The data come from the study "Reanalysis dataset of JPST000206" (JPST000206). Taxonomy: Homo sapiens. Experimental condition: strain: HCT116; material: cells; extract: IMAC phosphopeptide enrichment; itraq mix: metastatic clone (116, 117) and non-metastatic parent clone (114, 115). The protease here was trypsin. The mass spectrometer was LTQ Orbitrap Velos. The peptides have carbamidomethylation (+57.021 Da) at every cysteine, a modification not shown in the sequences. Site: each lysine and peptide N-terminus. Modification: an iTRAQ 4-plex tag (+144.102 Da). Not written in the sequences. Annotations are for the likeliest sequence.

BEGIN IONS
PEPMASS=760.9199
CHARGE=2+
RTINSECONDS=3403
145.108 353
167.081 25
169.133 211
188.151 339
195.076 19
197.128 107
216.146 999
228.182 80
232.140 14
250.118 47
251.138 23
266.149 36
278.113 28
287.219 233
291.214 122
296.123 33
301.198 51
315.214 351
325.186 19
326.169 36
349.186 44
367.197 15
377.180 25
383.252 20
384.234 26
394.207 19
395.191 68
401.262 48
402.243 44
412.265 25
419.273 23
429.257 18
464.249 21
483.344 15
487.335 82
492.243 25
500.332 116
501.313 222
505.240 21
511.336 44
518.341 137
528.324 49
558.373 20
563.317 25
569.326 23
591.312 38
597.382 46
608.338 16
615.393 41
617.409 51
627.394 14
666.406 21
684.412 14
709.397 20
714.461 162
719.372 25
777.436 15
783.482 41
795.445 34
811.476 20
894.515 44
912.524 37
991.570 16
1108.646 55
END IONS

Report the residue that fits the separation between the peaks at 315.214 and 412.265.
A residue mass of 97.053, that of proline (P), matches the observed gap of 97.051.

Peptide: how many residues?
It contains 11 residues.

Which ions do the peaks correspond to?
518.341 y3 +QKV | 617.409 y4 +V | 714.461 y5 +P | 216.146 b1 +A | 315.214 b2 +V | 412.265 b3 +P | 511.336 b4 +V | 500.332 y3-H2O | 501.313 y3-NH3 | 783.482 y6-H3PO4 | 912.524 y7-H3PO4 | 1108.646 y9-H3PO4 | 709.397 b6-H3PO4 | 188.151 a1 | 287.219 a2 | 169.133 internal VP-CO | 197.128 internal VP | 325.186 internal PVQ | 326.169 internal PVE | 401.262 internal QK | 597.382 internal PVQK | 145.108 intact tag

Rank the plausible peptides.
AVPVES[+79.9663]PVQKV
Estimated probability: 99%
Other contenders: -

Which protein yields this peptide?
Adenosine 3'-phospho 5'-phosphosulfate transporter 1 (SLC35B2, Q8TB61), residues 422 to 432.